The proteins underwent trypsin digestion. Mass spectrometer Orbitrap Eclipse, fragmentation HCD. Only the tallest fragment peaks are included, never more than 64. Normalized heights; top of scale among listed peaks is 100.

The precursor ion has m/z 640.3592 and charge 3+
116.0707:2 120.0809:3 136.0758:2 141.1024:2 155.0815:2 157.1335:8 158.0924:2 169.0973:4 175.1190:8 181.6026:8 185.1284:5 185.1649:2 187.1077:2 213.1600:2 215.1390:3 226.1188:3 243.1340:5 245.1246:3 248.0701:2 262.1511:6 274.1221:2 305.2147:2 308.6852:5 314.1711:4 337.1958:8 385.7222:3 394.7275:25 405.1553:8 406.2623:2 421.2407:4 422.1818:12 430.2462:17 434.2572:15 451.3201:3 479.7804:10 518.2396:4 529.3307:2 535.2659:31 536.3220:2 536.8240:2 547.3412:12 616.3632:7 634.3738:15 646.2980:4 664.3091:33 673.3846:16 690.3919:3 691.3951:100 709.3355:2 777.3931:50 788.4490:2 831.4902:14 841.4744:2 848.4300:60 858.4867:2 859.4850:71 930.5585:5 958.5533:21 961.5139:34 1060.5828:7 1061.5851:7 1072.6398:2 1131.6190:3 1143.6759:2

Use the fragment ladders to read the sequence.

Precursor (3+) at m/z 640.3592: neutral mass 1918.056 Da.

Starting from water plus a proton (19.018), the y series reads from the C-terminus:
y1 175.1190: +156.1012 = R
y2 262.1511: +87.0321 = S
y3 422.1818: +160.0307 = C(+57.02)
y4 535.2659: +113.0841 = L/I
y5 664.3091: +129.0432 = E
y6 777.3931: +113.0840 = L/I
y7 848.4300: +71.0369 = A
y8 961.5139: +113.0839 = L/I
y9 1060.5828: +99.0689 = V
y10 1131.6190: +71.0362 = A
Beyond the last y ion, up to the whole peptide (MH+): 787.44 = a stretch that the mass alone does not identify

Stepping through the b ions from the N-terminus, beginning from a proton (1.007):
b1 434.2572: +433.2499 = E with the terminal +304.21
b2 547.3412: +113.0840 = L/I
b3 634.3738: +87.0326 = S
b4 691.3951: +57.0213 = G
b5 788.4490: +97.0539 = P
b6 859.4850: +71.0360 = A
b7 958.5533: +99.0683 = V

Result: (tmtpro)-ELSGPAVLAIELC(cam)SR, 1918.052 Da (calculated). Caveat: nothing in these steps tells L from I.

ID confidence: 99%
Labelled peaks: 141.1024 (int. PA-CO), 155.0815 (int. GP), 157.1335 (int. LA-CO), 158.0924 (y1-NH3), 169.0973 (int. PA), 175.1190 (y1), 185.1284 (int. LA), 185.1649 (int. VL-CO), 213.1600 (int. VL), 215.1390 (int. IE-CO), 226.1188 (int. GPA), 243.1340 (int. IE), 245.1246 (y2-NH3), 248.0701 (int. C(cam)S), 262.1511 (y2), 274.1221 (int. LC(cam)), 305.2147 (tag ion), 314.1711 (int. AIE), 405.1553 (y3-NH3), 406.2623 (a1), 422.1818 (y3), 434.2572 (b1), 518.2396 (y4-NH3), 529.3307 (b2-H2O), 535.2659 (y4), 547.3412 (b2), 616.3632 (b3-H2O), 634.3738 (b3), 646.2980 (y5-H2O), 664.3091 (y5), 673.3846 (b4-H2O), 691.3951 (b4), 777.3931 (y6), 788.4490 (b5), 831.4902 (a6), 841.4744 (b6-H2O), 848.4300 (y7), 859.4850 (b6), 930.5585 (a7), 958.5533 (b7), 961.5139 (y8), 1060.5828 (y9), 1061.5851 (y9 iso1), 1131.6190 (y10)